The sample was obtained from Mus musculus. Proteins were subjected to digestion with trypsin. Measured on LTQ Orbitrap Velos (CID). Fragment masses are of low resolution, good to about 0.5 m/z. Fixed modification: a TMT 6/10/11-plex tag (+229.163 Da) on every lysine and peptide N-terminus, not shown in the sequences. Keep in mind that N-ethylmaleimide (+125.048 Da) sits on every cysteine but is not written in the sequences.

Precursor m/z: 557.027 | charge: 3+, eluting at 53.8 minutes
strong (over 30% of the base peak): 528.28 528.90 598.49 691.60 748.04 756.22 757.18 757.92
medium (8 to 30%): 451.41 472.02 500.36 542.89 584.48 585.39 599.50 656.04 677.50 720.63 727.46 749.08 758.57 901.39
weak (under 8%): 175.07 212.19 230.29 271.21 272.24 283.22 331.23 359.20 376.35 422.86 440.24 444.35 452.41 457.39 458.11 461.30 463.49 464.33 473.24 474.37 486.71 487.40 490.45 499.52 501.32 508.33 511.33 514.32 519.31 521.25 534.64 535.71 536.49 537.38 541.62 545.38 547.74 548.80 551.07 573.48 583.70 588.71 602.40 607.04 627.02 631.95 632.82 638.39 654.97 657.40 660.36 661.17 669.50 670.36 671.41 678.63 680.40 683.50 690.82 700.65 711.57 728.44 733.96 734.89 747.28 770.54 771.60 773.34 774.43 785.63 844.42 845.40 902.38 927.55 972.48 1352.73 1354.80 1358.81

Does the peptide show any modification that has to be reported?
Negative.

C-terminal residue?
Arginine, i.e. R.

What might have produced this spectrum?
ELIKGPVWLR (firm)

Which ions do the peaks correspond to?
691.60 = b8²⁺; 598.49 = b7²⁺; 748.04 = b9²⁺; 472.02 = b4²⁺; 656.04 = y9²⁺; 542.89 = y7²⁺; 500.36 = b5²⁺; 727.46 = y6; 175.07 = y1; 359.20 = b1; 548.80 = b6²⁺; 331.23 = a1; 271.21 = y2-NH3; 474.37 = y3; 728.44 = y6 iso1

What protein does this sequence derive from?
Large ribosomal subunit protein mL51 (Mrpl51, Q9CPY1), residues 72 to 81.

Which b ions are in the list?
b1, b4, b5, b6, b7, b8 and b9.